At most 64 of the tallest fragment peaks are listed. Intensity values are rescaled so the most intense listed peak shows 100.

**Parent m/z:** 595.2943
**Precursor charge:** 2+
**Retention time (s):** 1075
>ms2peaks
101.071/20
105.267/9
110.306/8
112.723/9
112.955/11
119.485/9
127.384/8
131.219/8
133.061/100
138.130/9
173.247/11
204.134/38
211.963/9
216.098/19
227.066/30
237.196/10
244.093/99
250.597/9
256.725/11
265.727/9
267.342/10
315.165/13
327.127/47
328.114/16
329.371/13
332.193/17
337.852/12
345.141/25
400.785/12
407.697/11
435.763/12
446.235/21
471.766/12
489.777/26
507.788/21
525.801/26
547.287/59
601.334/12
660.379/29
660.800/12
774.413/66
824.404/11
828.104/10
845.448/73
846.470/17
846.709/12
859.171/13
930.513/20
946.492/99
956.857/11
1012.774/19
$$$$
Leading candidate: DQTANLTNQGK (good)
Modifications: none
Elemental formula: C47H80N16O20
Theoretical neutral mass: 1188.5735 Da
Precursor mass error: +0.5 ppm
Explained intensity: 54%
Bonds covered: 7 of 10
Measured neutral mass: 1188.574 Da
Identified fragments: y2 +GK (204.134), y3 +Q (332.193), y4 +N (446.235), y5 +T (547.287), y7 +NL (774.413), y8 +A (845.448), y9 +T (946.492), b2 +DQ (244.093), b3 +T (345.141), y3-NH3 (315.165), b2-NH3 (227.066), b3-H2O (327.127), b3-NH3 (328.114), a2 (216.098), Imm-Q (101.071)

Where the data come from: The biological material was derived from Homo sapiens. The protease used was trypsin. MS2 fragmentation method: HCD.